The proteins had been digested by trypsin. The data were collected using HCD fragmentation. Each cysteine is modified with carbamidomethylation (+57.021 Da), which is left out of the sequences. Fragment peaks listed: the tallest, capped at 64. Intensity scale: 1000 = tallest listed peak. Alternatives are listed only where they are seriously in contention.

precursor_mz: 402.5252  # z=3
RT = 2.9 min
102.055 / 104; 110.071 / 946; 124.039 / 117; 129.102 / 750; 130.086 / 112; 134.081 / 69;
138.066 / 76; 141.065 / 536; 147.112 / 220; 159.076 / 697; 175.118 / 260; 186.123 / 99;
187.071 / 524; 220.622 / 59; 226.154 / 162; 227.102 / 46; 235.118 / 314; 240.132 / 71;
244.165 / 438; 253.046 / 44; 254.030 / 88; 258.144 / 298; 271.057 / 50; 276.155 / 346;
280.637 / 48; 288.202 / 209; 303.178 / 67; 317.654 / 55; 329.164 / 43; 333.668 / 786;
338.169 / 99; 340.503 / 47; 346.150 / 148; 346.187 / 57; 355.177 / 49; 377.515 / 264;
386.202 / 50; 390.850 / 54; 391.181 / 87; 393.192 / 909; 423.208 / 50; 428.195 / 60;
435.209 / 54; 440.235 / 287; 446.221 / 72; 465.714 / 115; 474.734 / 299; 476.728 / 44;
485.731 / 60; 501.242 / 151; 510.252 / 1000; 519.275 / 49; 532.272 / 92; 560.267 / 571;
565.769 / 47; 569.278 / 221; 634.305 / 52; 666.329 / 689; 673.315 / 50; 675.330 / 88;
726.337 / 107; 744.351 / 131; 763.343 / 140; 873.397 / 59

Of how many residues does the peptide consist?
The peptide is 11 residues long.

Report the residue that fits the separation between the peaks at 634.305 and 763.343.
The spacing comes out at 129.038. That corresponds to glutamate (E), residue mass 129.043.

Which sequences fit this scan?
GEAGKEDKDEK
ID confidence: 99%

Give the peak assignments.
102.055 = E immonium | 129.102 = y1-H2O | 130.086 = y1-NH3 | 147.112 = y1 | 159.076 = a2 | 187.071 = b2 | 258.144 = y2-H2O | 276.155 = y2 | 317.654 = y5++ | 340.503 = y9+++ | 386.202 = int(EAGK) | 391.181 = y3 | 446.221 = y7++ | 465.714 = b9++ | 474.734 = y8++ | 501.242 = y9-H2O++ | 510.252 = y9++ | 519.275 = y4 | 565.769 = y10-H2O++ | 634.305 = y5 | 763.343 = y6